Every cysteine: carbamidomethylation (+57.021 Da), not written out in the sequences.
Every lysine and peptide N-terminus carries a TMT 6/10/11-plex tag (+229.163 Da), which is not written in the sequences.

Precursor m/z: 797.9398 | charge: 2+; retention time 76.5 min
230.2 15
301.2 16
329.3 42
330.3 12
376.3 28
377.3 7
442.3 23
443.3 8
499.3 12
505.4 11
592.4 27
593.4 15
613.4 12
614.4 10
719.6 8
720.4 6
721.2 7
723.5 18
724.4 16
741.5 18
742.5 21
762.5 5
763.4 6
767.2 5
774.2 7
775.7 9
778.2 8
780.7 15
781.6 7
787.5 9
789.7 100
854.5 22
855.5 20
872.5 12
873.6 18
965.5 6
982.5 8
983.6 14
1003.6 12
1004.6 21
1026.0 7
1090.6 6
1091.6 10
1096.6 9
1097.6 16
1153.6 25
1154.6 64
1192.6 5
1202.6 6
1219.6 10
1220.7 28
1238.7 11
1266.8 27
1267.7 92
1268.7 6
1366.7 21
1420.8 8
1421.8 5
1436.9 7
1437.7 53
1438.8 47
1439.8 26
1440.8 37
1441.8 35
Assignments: 376.3 y1 +K, 505.4 y2 +E, 592.4 y3 +S, 723.5 y4 +M, 854.5 y5 +M, 982.5 y6 +Q, 1096.6 y7 +N, 1153.6 y8 +G, 1266.8 y9 +L, 329.3 b1 +V, 442.3 b2 +L, 499.3 b3 +G, 613.4 b4 +N, 741.5 b5 +Q, 872.5 b6 +M, 1003.6 b7 +M, 1090.6 b8 +S, 1219.6 b9 +E, 965.5 y6-NH3, 1202.6 b9-NH3, 301.2 a1, 377.3 y1 isotope, 443.3 b2 isotope
Peptide: VLGNQMMSEK (confidence 99%)
Modifications: only the fixed ones | Formula: C62[13C]8H121N15[15N]2O20S2 | Calculated mass: 1593.8624 Da | Precursor error: +1.6 ppm | Matched intensity: 30% | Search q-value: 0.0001 | Taxon: Homo sapiens | Stretches of unproven order: none

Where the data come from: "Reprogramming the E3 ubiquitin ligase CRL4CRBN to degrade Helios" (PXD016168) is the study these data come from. Sample source (organism): Homo sapiens. Proteins were subjected to digestion with trypsin. Instrument and fragmentation method: Orbitrap Fusion Lumos, CID. Low-resolution MS/MS; allow 0.5 m/z on fragment masses.